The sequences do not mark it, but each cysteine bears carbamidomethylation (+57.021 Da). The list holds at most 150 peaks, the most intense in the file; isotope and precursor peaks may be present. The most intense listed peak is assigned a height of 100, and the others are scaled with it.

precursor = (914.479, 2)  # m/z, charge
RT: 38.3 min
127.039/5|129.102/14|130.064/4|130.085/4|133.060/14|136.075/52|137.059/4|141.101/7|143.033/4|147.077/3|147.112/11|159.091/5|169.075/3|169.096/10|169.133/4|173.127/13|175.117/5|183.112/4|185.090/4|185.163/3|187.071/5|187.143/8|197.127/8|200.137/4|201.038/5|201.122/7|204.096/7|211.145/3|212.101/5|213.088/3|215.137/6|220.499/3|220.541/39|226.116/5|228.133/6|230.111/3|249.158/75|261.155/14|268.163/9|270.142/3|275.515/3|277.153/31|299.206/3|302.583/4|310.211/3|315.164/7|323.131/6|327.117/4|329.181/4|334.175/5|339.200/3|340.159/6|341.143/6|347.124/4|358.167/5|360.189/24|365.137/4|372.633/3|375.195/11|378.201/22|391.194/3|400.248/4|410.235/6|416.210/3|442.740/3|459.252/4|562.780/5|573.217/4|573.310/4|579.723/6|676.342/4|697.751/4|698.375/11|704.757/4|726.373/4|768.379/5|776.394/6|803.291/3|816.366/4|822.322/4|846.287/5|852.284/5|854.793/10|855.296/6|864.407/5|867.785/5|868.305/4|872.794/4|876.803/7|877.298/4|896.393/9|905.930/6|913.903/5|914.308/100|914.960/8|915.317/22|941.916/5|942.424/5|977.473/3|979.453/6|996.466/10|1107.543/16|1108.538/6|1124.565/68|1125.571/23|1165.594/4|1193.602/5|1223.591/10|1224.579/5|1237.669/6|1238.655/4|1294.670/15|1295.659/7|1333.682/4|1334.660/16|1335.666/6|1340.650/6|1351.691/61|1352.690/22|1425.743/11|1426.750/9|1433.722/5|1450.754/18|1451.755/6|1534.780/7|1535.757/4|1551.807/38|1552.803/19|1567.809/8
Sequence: YITVGGIPLQEFINNK and a sodium ion in place of a proton (+21.982 Da), position not fixed by the fragments (confidence 90%)
From protein: L-lactate dehydrogenase (PF3D7_1324900, Q76NM3)
Protein positions: 192-207
Species: Plasmodium falciparum
Interpreted peaks:
147.112  y1 +K
261.155  y2 +N
375.195  y3 +N
1124.565  y9
562.780  y9^2
1294.670  y11 +GI
1351.691  y12 +G
676.342  y12^2
1450.754  y13 +V
1551.807  y14 +T
277.153  b2 +YI
378.201  b3 +T
1193.602  b11
1567.809  b14 +FIN
129.102  y1-H2O
130.085  y1-NH3
358.167  y3-NH3
1107.543  y9-NH3
1333.682  y12-H2O
1334.660  y12-NH3
1433.722  y13-NH3
1534.780  y14-NH3
360.189  b3-H2O
459.252  b4-H2O
249.158  a2
173.127  int. TV-CO
183.112  int. TV-H2O
187.143  int. IT-CO
197.127  int. IT-H2O
200.137  int. IN-CO
201.122  int. TV
211.145  int. IP
215.137  int. IT
228.133  int. IN
268.163  int. GIP
315.164  int. TVGG
339.200  int. PLQ
136.075  immonium Y
1108.538  y9-NH3 isotope
1125.571  y9 isotope
1335.666  y12-NH3 isotope
1352.690  y12 isotope
1451.755  y13 isotope
1552.803  y14 isotope

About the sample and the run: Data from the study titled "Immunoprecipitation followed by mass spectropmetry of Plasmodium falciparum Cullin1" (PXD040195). Species of origin: Plasmodium falciparum 3D7. Experimental condition: material: parasite lysate (asexual erythrocytic stages); genotype: GFP-expressing control; treatment: GFP-Trap immunoprecipitation; time: asynchronous culture; medium: RPMI 1640-albumax with human erythrocytes; extract: GFP-Trap eluate, in-gel tryptic digest. Enzyme used for proteolysis: trypsin. Tandem mass spectra were obtained on Q Exactive HF by means of HCD fragmentation.